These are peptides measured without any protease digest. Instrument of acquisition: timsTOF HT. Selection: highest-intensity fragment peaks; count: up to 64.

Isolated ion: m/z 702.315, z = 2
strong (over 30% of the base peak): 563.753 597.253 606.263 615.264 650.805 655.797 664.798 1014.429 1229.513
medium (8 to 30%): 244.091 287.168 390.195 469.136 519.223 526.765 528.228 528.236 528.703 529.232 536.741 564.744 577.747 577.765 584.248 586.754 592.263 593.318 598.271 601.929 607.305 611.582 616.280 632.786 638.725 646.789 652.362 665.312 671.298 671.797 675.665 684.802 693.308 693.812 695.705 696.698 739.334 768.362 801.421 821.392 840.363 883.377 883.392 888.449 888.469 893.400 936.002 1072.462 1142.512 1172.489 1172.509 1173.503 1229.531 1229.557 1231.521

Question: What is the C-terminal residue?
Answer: Glycine, written G.

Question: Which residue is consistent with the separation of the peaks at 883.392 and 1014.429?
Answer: That is a gap of 131.037, so it matches methionine (M) (residue mass 131.040).

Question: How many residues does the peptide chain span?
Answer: Residue count: 15.

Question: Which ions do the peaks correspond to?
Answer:
b3-H2O 244.091
y5 390.195
b12-H2O^2 577.747
b12^2 586.754
b13-H2O^2 606.263
b13^2 615.264
b14-H2O^2 655.797
b14^2 664.798
parent-H2O^2 693.308
b7 739.334
y9 821.392
b9 883.392
b10 1014.429
y12 1142.512
b12 1172.509
b13 1229.513
y13 1229.557

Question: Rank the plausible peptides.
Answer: SSSSSFRGSMGTGVG (0.99)